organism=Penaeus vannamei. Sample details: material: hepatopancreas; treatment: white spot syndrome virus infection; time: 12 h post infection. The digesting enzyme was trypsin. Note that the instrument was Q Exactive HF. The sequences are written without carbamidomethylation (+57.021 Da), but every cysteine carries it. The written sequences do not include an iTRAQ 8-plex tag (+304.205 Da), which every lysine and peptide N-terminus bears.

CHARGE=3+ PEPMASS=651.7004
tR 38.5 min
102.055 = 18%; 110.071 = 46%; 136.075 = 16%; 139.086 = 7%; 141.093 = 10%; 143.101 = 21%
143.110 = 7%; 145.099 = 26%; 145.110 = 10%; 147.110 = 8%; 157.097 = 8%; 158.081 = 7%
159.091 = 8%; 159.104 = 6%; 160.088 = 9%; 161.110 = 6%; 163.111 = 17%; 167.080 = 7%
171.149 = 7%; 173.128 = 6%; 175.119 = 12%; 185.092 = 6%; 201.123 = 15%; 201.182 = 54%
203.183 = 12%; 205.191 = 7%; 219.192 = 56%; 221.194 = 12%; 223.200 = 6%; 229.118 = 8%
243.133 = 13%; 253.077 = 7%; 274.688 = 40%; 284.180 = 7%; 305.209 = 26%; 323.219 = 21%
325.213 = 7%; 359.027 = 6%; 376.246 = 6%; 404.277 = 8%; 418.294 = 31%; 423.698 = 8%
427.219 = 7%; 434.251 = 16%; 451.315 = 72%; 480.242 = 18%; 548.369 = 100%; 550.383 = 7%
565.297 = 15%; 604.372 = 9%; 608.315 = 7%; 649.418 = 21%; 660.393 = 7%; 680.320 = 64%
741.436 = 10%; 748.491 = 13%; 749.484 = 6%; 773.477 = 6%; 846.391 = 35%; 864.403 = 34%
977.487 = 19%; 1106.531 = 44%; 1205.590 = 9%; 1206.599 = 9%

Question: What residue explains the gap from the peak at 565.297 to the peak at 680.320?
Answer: Between the peaks lies a gap of 115.023, matching aspartate (D), for which the residue mass is 115.027.

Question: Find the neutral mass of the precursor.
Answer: The m/z less the proton mass (1.00728), all multiplied by 3, is 1952.079 Da.

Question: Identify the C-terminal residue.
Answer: It is lysine (K).

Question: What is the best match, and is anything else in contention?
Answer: {"EMDPSIEVVTPK": 0.99}

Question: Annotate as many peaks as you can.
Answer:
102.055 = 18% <imm(E)>; 110.071 = 46% <?>; 136.075 = 16% <?>; 139.086 = 7% <?>; 141.093 = 10% <?>; 143.101 = 21% <?>
143.110 = 7% <?>; 145.099 = 26% <?>; 145.110 = 10% <?>; 147.110 = 8% <?>; 157.097 = 8% <internal PS-CO>; 158.081 = 7% <?>
159.091 = 8% <?>; 159.104 = 6% <?>; 160.088 = 9% <?>; 161.110 = 6% <?>; 163.111 = 17% <?>; 167.080 = 7% <internal PS-H2O>
171.149 = 7% <?>; 173.128 = 6% <internal SI-CO>; 175.119 = 12% <?>; 185.092 = 6% <internal PS>; 201.123 = 15% <internal SI>; 201.182 = 54% <?>
203.183 = 12% <?>; 205.191 = 7% <?>; 219.192 = 56% <?>; 221.194 = 12% <?>; 223.200 = 6% <?>; 229.118 = 8% <internal EV>
243.133 = 13% <internal IE>; 253.077 = 7% <?>; 274.688 = 40% <y2^2+>; 284.180 = 7% <?>; 305.209 = 26% <intact tag>; 323.219 = 21% <?>
325.213 = 7% <y3^2+>; 359.027 = 6% <?>; 376.246 = 6% <?>; 404.277 = 8% <?>; 418.294 = 31% <?>; 423.698 = 8% <?>
427.219 = 7% <internal PSIE>; 434.251 = 16% <b1>; 451.315 = 72% <y1>; 480.242 = 18% <?>; 548.369 = 100% <y2>; 550.383 = 7% <?>
565.297 = 15% <b2>; 604.372 = 9% <?>; 608.315 = 7% <?>; 649.418 = 21% <y3>; 660.393 = 7% <?>; 680.320 = 64% <b3>
741.436 = 10% <?>; 748.491 = 13% <y4>; 749.484 = 6% <?>; 773.477 = 6% <?>; 846.391 = 35% <b5-H2O>; 864.403 = 34% <b5>
977.487 = 19% <b6>; 1106.531 = 44% <b7>; 1205.590 = 9% <b8>; 1206.599 = 9% <b8 iso1>

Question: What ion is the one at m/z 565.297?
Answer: The peak at m/z 565.297 is b2: the first 2 residues (EM), charge 1+.

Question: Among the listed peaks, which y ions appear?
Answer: y1, y2, y3 and y4.